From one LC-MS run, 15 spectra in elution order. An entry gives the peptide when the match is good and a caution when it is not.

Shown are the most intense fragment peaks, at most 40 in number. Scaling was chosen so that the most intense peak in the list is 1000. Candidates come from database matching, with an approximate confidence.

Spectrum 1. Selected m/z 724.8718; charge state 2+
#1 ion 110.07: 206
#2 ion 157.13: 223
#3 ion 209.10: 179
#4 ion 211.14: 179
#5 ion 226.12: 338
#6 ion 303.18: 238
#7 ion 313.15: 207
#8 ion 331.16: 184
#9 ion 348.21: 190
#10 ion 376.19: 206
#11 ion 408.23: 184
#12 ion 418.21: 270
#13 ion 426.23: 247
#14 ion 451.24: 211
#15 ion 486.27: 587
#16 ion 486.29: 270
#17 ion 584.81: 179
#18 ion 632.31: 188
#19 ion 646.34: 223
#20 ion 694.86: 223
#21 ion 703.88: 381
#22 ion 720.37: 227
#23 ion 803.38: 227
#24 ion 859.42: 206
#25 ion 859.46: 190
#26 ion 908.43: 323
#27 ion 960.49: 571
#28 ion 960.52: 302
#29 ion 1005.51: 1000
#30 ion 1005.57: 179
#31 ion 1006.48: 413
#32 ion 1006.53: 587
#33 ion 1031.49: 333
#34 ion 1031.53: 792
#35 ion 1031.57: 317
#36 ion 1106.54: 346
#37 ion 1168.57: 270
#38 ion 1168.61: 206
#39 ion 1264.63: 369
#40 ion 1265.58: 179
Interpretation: IAGTTPTSFSPQNK (confidence 90%)
Mass error: -1.1 ppm
Assigned peaks: y4 (486.27), y6 (720.37), y8 (908.43), y9 (1005.51), y10 (1106.54), y12 (1264.63), b5-H2O (426.23), a2 (157.13), int(SPQ) (313.15), int(AGTT) (331.16)

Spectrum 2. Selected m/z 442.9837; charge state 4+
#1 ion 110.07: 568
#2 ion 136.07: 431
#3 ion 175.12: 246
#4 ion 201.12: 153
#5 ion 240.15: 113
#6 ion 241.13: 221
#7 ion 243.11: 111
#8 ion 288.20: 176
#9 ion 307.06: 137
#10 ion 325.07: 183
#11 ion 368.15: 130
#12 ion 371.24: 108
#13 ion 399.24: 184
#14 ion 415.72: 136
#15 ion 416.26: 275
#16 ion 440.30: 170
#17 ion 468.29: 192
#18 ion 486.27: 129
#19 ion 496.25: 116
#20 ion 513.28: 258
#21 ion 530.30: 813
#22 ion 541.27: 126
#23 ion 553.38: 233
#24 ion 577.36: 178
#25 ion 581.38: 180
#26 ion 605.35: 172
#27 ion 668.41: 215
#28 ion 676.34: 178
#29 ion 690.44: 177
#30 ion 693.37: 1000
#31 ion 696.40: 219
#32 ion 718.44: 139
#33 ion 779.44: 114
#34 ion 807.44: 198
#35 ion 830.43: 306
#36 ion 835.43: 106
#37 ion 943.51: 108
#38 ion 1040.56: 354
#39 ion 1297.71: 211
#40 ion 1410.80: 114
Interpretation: NEDLTRPLHYNQIR (confidence 99%)
Mass error: +2.3 ppm
Assigned peaks: y1 (175.12), y2 (288.20), y3 (416.26), y4 (530.30), y5 (693.37), y6 (830.43), y6++ (415.72), y7 (943.51), y8 (1040.56), y10 (1297.71), y11 (1410.80), y3-NH3 (399.24), y4-NH3 (513.28), y5-NH3 (676.34), int(NQ) (243.11), int(LTR) (371.24), int(LTRP) (468.29), int(DLTR) (486.27), immonium H (110.07), immonium Y (136.07)

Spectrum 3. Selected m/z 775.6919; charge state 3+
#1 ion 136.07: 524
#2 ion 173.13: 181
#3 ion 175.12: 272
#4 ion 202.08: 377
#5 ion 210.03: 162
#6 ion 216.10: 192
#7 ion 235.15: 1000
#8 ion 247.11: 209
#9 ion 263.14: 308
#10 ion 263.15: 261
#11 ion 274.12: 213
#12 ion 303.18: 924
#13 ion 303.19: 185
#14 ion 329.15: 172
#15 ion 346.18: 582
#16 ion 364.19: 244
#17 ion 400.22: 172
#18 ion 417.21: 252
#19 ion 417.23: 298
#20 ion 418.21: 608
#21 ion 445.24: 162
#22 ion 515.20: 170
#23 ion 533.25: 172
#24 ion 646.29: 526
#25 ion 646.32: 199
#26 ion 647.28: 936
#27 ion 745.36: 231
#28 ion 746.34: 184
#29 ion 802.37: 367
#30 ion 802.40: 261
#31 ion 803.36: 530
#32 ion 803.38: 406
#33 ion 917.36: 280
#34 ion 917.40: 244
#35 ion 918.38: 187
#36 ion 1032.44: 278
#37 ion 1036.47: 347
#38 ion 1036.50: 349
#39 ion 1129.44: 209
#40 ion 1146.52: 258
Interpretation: VYTVSNVNTTTNNDGVNDNGAR (confidence 90%)
Mass error: -3.9 ppm
Assigned peaks: y1 (175.12), y3 (303.18), y4 (417.23), y6 (646.29), y7 (745.36), y8 (802.37), y9 (917.40), b2 (263.14), b3 (364.19), b3-H2O (346.18), b4-H2O (445.24), b6-H2O (646.32), a2 (235.15), int(SN) (202.08), int(VSNV) (400.22), immonium Y (136.07)

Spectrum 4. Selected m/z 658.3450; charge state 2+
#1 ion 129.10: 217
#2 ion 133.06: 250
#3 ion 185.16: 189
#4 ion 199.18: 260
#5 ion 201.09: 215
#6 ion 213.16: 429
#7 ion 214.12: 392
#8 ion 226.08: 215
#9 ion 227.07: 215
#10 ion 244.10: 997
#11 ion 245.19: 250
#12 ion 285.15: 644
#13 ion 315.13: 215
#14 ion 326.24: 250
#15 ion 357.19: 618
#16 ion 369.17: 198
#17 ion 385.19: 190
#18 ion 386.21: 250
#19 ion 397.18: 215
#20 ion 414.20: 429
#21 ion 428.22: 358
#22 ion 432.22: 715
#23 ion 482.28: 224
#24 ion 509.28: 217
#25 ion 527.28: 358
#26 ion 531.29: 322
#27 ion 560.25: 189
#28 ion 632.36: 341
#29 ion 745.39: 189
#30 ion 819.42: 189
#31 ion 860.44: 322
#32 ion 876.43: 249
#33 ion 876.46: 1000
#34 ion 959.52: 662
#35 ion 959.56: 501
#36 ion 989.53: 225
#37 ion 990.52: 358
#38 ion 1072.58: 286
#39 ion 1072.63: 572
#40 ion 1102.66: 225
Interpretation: DQIVDLTVGNNK (confidence 85%) or anything else (confidence 15%)
Mass error: -1.9 ppm
Protein: Keratin, type I cytoskeletal 9 (KRT9, P35527)
Assigned peaks: y4 (432.22), y5 (531.29), y8 (860.44), y9 (959.52), y10 (1072.58), b2 (244.10), y3-H2O (357.19), b2-H2O (226.08), b2-NH3 (227.07)

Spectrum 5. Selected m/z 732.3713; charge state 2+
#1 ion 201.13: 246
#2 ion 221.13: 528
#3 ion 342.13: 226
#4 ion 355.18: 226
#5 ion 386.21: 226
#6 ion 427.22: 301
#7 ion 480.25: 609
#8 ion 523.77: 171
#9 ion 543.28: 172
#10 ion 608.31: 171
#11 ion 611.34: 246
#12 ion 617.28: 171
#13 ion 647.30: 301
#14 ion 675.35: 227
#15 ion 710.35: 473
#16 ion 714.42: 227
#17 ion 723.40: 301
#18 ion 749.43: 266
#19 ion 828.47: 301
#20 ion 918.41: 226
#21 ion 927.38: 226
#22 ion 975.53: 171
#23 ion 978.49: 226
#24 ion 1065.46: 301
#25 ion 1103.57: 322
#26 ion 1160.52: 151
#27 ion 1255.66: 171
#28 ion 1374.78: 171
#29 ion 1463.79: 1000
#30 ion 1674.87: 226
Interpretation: not identified

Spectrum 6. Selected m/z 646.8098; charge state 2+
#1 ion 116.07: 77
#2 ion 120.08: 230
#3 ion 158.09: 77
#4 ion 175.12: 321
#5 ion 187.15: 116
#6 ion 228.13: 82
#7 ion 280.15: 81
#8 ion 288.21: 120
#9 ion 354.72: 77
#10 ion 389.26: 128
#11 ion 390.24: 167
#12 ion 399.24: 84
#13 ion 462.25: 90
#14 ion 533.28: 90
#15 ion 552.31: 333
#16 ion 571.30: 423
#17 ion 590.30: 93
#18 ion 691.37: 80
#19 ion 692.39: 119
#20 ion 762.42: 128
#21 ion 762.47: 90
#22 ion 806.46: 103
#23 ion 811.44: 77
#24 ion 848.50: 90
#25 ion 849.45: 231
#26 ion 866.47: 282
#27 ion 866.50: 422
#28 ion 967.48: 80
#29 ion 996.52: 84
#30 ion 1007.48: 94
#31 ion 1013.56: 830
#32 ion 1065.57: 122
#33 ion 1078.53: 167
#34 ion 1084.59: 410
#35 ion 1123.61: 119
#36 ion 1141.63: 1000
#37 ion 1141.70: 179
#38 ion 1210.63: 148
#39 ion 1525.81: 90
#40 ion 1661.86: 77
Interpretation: no reliable match

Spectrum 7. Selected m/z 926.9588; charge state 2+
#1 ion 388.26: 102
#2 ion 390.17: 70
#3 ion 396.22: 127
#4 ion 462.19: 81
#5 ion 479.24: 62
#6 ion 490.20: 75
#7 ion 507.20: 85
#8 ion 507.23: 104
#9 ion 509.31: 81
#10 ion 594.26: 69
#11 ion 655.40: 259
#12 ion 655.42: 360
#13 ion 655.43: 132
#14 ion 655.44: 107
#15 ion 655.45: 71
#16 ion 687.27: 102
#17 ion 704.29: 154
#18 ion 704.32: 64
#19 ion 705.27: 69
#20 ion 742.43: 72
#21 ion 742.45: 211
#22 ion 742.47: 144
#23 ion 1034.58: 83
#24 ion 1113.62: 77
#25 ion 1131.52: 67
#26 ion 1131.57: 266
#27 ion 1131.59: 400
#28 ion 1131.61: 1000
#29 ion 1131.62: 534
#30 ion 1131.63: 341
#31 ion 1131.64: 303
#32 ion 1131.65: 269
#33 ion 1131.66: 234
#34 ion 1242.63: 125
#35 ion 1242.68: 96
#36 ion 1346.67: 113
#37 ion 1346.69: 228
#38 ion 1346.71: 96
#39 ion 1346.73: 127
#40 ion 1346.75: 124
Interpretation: GTANYSQPYESPGLQLK (confidence 90%)
Mass error: +1.5 ppm
Assigned peaks: y3 (388.26), y6 (655.42), y7 (742.45), y10 (1131.61), y12 (1346.69), b6 (594.26), y11-NH3 (1242.63), b7-H2O (704.29), int(PYE) (390.17), int(PGLQ) (396.22), int(PGLQL) (509.31)

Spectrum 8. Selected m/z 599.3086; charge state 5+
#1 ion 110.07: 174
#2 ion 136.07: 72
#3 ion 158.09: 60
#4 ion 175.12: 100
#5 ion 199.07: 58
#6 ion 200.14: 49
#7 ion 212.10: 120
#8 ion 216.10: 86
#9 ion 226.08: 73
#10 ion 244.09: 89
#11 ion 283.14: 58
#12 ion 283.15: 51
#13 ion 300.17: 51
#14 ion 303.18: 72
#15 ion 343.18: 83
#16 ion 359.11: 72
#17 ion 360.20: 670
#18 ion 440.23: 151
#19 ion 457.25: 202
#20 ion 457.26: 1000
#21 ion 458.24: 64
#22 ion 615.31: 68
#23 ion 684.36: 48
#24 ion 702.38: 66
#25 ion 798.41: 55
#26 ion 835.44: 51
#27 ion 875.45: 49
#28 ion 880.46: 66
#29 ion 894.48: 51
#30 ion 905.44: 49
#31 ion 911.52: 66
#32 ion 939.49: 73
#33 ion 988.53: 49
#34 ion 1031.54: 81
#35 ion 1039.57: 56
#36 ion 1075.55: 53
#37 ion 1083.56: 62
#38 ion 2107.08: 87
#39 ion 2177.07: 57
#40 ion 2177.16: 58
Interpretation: NEDLTRPLHYNQIRNIESPSGTPGGAR (confidence 90%)
Mass error: +5.2 ppm
Assigned peaks: y1 (175.12), y3 (303.18), y4 (360.20), y5 (457.25), y7 (615.31), b2 (244.09), b3 (359.11), b8 (939.49), b17 (2107.08), y1-NH3 (158.09), y4-NH3 (343.18), y5-NH3 (440.23), y20-NH3++ (1075.55), b2-H2O (226.08), b18-NH3 (2177.07), a2 (216.10), int(PGG) (212.10), immonium H (110.07)

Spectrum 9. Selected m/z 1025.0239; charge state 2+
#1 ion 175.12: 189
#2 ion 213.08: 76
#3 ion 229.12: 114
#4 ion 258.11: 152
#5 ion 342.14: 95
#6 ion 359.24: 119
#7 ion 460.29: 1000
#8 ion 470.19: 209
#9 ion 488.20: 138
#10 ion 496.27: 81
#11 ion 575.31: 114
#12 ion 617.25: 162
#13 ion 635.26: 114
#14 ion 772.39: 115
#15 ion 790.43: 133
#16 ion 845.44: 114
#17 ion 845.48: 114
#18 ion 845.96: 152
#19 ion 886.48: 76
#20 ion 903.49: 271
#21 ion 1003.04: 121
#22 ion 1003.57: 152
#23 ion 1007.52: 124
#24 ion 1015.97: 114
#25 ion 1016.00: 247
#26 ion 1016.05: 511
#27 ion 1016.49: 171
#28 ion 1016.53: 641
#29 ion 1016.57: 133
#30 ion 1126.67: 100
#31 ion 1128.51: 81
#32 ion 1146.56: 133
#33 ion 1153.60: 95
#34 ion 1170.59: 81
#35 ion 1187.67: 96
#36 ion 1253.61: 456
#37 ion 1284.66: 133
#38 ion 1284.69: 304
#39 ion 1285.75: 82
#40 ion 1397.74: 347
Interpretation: ETEQFLNQRLNTDTLAR (confidence 98%)
Mass error: +2.2 ppm
Assigned peaks: y1 (175.12), y3 (359.24), y4 (460.29), y5 (575.31), y8 (903.49), y10 (1187.67), b4 (488.20), b5 (635.26), b9 (1146.56), y7-H2O (772.39), y11-NH3 (1284.66), y12-NH3 (1397.74), b3-H2O (342.14), b4-H2O (470.19), b5-H2O (617.25), p-H2O++ (1016.00), p-NH3++ (1016.49), int(EQ) (258.11)

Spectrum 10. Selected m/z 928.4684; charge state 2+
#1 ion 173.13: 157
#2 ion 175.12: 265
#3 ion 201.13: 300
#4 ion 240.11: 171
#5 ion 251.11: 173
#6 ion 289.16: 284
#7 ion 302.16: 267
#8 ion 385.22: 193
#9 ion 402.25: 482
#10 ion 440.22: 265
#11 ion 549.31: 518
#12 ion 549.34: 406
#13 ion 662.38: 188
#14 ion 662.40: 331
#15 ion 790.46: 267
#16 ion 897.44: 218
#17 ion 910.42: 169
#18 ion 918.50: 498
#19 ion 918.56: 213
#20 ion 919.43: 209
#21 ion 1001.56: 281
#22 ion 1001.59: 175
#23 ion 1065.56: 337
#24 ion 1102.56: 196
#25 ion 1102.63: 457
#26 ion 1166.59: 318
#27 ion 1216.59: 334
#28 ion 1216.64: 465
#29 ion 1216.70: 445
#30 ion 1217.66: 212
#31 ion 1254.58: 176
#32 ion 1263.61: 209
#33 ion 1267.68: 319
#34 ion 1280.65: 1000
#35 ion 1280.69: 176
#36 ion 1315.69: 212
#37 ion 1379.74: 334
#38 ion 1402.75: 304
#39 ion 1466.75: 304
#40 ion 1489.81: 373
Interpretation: none found

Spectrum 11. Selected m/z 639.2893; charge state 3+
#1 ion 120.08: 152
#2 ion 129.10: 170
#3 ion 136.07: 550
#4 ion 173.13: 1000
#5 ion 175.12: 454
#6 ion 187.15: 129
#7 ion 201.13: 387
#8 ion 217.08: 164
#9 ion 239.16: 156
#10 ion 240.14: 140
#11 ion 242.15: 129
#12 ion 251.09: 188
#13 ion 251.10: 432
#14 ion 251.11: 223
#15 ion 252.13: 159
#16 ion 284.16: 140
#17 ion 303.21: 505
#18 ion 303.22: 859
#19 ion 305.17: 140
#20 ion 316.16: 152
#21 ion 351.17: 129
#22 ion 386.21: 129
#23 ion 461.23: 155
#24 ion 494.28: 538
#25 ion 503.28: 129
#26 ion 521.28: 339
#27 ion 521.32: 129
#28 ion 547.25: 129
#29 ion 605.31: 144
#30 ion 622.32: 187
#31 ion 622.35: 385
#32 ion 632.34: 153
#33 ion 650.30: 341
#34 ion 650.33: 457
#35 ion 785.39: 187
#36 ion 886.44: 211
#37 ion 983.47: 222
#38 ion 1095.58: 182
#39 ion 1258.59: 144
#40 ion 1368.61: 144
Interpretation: DYSNYC[Carbamidomethyl]INTYQTAFR (confidence 60%) or anything else (confidence 40%)
Assigned peaks: y4 (494.28), y6 (785.39), y7 (886.44), y2-NH3 (305.17), y5-NH3 (605.31), y8-NH3 (983.47), a2 (251.10), immonium F (120.08), immonium Y (136.07)

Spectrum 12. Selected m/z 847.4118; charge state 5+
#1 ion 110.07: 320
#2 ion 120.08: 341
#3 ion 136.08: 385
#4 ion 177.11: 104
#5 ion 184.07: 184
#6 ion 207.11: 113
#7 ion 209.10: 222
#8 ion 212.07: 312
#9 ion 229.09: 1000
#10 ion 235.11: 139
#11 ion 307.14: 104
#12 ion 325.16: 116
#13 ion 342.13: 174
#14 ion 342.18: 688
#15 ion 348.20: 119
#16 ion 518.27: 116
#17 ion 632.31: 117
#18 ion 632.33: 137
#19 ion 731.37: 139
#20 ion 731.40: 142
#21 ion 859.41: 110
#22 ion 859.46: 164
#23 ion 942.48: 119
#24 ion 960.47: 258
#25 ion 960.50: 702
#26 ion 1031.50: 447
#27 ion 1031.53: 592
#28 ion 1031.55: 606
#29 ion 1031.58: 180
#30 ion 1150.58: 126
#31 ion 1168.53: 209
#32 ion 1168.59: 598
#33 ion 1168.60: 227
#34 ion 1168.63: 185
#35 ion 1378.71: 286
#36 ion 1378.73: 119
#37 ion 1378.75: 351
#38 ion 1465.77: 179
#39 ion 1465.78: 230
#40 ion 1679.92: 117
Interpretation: NNIYAANENGTM[Oxidation]IHLAPEDYTGFTISPIHATQVNNQTR as its M+1 isotope (confidence 90%)
Assigned peaks: y4 (518.27), y5 (632.31), y6 (731.37), y8 (960.50), y9 (1031.53), y10 (1168.59), y12 (1378.71), y13 (1465.77), y17++ (942.48), b2 (229.09), b3 (342.18), y10-H2O (1150.58), y11-H2O++ (632.33), b2-NH3 (212.07), int(YA-CO) (207.11), int(HA) (209.10), int(YA) (235.11), int(PED) (342.13), immonium H (110.07), immonium F (120.08), immonium Y (136.08)

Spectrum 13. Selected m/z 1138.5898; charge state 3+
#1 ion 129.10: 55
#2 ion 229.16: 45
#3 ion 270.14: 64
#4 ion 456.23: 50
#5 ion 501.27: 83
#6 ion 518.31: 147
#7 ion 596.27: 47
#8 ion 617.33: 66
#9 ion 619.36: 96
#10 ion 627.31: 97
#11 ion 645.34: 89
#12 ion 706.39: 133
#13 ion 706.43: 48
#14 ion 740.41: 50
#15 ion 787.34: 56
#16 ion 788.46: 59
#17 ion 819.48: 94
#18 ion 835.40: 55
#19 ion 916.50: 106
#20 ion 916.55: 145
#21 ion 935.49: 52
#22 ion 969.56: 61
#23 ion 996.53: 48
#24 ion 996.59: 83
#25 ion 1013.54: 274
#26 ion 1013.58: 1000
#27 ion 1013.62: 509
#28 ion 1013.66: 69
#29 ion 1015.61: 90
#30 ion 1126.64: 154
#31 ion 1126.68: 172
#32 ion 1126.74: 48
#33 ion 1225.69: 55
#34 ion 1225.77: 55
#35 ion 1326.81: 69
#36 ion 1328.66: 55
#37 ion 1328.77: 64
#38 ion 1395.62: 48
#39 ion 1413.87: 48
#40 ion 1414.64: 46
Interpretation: LTKQEQSVVIGTFISIM[Oxidation]GEQLVNEHINLEK (confidence 60%) or anything else (confidence 40%)
Assigned peaks: y8 (996.53), y14++ (835.40), y16++ (935.49), b9 (1013.58), b10 (1126.64)

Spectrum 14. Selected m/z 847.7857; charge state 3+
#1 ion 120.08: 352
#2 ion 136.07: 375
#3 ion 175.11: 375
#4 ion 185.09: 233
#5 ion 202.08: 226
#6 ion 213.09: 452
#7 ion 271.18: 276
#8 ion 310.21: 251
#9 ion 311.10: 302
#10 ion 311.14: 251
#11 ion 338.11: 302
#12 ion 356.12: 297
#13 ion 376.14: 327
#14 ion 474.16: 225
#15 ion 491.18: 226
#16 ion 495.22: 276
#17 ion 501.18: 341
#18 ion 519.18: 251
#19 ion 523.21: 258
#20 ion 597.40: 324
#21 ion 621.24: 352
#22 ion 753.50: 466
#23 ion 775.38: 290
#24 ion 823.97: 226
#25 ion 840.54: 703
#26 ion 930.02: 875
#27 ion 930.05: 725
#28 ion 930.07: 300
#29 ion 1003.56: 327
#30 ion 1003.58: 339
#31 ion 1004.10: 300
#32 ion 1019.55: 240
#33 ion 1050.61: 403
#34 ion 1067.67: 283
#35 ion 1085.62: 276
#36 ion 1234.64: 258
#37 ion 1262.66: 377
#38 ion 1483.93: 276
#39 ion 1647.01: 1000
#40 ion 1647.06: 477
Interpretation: GNSNYFPDYFIRNISGVPLVIR (confidence 90%)
Mass error: +7.0 ppm
Assigned peaks: y5 (597.40), y7 (753.50), y8 (840.54), y10 (1067.67), y13 (1483.93), y16++ (930.02), y17++ (1003.56), y2-NH3 (271.18), y10-NH3 (1050.61), b4-NH3 (356.12), b5-NH3 (519.18), int(VPL) (310.21), immonium F (120.08), immonium Y (136.07)

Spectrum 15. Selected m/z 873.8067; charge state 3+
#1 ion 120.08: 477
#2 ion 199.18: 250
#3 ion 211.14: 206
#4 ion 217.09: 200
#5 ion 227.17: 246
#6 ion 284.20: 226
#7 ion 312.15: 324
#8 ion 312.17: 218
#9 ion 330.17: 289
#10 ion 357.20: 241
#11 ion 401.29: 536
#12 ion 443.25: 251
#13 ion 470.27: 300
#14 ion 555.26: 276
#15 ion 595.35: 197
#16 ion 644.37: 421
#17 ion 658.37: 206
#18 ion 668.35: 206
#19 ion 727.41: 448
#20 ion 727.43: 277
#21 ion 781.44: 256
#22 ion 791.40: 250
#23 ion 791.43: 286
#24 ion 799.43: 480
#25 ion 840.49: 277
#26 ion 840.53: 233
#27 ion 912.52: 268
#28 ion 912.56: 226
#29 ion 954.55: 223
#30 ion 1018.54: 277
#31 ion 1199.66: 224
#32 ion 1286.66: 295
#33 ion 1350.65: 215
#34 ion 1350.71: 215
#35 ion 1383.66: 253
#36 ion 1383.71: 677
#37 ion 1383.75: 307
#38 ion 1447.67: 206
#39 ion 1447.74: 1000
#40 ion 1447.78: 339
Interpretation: ILSELWGLIFPSGSTNLM[Oxidation]QDILR (confidence 45%) or ILSELWGIIFPSGSTNLM[Oxidation]QDILR (confidence 45%)
The I/L forms fit the peaks equally well.
Assigned peaks, assuming the first: y3 (401.29), y5 (644.37), y6 (791.40), y8 (1018.54), y12 (1350.65), y13 (1447.74), b2 (227.17), b4 (443.25), b7 (799.43), b8 (912.52), y6-CH4SO (727.41), y7-CH4SO (840.49), y12-CH4SO (1286.66), y13-CH4SO (1383.71), a2 (199.18), int(GLI) (284.20), int(LWGL) (470.27), immonium F (120.08)

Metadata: The analysed material came from Bacillus thuringiensis. Cry proteins extracted, separated by SDS-PAGE; bands tryptically digested and analysed by LC-MS/MS; spectra searched with Mascot against the strain CT-43 protein database. Sample details: strain: CT-43. The digestion used trypsin.